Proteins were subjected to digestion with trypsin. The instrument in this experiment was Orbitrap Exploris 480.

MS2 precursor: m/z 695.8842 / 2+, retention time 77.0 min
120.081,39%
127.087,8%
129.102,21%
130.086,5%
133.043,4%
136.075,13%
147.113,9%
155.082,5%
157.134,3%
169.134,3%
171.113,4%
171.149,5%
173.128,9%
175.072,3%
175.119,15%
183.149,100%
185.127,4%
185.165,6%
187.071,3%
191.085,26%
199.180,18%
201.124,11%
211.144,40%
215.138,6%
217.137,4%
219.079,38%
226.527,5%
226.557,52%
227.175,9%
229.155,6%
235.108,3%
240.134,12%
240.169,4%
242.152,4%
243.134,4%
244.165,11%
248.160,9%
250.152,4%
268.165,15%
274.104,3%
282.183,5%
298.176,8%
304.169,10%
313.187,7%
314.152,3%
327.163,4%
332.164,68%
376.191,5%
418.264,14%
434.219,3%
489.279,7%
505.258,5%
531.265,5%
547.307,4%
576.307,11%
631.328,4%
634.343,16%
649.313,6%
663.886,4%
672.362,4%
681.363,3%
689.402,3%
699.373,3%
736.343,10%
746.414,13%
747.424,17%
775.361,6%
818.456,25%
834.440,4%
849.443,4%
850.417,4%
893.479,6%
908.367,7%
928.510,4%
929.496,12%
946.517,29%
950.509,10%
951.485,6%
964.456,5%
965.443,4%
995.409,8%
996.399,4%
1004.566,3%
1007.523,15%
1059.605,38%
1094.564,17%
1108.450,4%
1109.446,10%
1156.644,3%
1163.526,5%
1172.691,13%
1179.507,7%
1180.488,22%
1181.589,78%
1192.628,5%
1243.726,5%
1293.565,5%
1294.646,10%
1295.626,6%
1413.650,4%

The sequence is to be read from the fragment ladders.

The precursor has m/z 695.8842 and charge 2+, which gives a neutral mass of 1389.754 Da.

y ions: C-terminus first, starting mass water plus a proton (19.018):
y1 147.113: +128.095 = K
y2 248.160: +101.047 = T
y4 418.264: +170.104 = possibly A + V, or G + L/I
y5 547.307: +129.043 = E
y6 634.343: +87.036 = S
y7 747.424: +113.081 = L/I
y8 818.456: +71.032 = A
y9 946.517: +128.061 = Q
y10 1059.605: +113.088 = L/I
y11 1172.691: +113.086 = L/I
y12 1243.726: +71.035 = A
What remains between the final y ion and the whole peptide (MH+)? 147.04 = M(+15.99)

b fragments, read from the N-terminus, starting with one proton (1.007):
b2 219.079: +218.072 = possibly A + M(+15.99), or M + S
b3 332.164: +113.085 = L/I

What the steps support is M(ox)ALLQALSE{170.104}TK; they leave the rest open. Leu and Ile weigh the same, so both are written L.

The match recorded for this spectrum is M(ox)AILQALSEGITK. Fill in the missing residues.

170.104: GI, 170.106 by calculation
Its calculated mass is 1389.754 Da, and the precursor gives 1389.754.

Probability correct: 99%
Fragment matches: 147.113 y1+; 248.160 y2+; 418.264 y4+; 547.307 y5+; 634.343 y6+; 747.424 y7+; 818.456 y8+; 946.517 y9+; 1059.605 y10+; 1172.691 y11+; 1243.726 y12+; 219.079 b2+; 332.164 b3+; 129.102 y1-H2O+; 130.086 y1-NH3+; 928.510 y9-H2O+; 929.496 y9-NH3+; 155.082 b2-CH4SO+; 268.165 b3-CH4SO+; 314.152 b3-H2O+; 191.085 a2+; 304.169 a3+; 663.886 p-CH4SO++; 274.104 int(SEG); 313.187 int(LQA)